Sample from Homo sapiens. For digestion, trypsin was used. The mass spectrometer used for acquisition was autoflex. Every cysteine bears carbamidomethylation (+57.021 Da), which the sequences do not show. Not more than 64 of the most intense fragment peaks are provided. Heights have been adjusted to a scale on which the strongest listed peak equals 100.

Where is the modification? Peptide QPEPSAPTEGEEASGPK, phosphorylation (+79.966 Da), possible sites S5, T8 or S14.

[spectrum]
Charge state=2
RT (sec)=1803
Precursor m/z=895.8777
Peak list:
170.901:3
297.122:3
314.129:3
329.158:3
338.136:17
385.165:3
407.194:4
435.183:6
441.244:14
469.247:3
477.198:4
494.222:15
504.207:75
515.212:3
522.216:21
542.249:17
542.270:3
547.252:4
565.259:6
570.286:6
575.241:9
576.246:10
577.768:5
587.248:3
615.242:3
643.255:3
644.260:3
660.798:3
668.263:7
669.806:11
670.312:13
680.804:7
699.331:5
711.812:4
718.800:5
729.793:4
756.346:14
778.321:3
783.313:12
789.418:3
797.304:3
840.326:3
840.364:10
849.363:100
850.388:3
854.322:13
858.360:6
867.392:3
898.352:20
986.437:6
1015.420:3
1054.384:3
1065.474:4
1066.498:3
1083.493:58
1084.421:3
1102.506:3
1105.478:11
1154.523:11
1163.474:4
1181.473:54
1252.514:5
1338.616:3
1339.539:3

The site is S14: QPEPSAPTEGEEAS[Phospho]GPK. Ion(s) y6 at 668.263, y7 at 797.304 and y8 at 854.322: match for S14, no match for T8. Compatible with y6 at 668.263, y8 at 854.322 and y11 at 1181.473: S14. Not compatible: S5.

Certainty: confident
Peaks accounted for:
1083.493	y11-H3PO4
1181.473	y11
522.216	b5-NH3
338.136	b3-NH3
542.249	y11-H3PO4²⁺
441.244	y5-H3PO4
756.346	y8-H3PO4
854.322	y8
670.312	y14-H3PO4²⁺+i
783.313	y15²⁺
1154.523	y12-H3PO4
1105.478	b11-H2O
669.806	y14-H3PO4²⁺
668.263	y6
570.286	y6-H3PO4
435.183	b4-NH3
986.437	y10-H3PO4
577.768	y12-H3PO4²⁺
699.331	y7-H3PO4
718.800	y14²⁺
1252.514	b12
1163.474	y11-H2O
1084.421	y10
797.304	y7
643.255	PTEGEE internal
1338.616	y14-H3PO4
1339.539	y13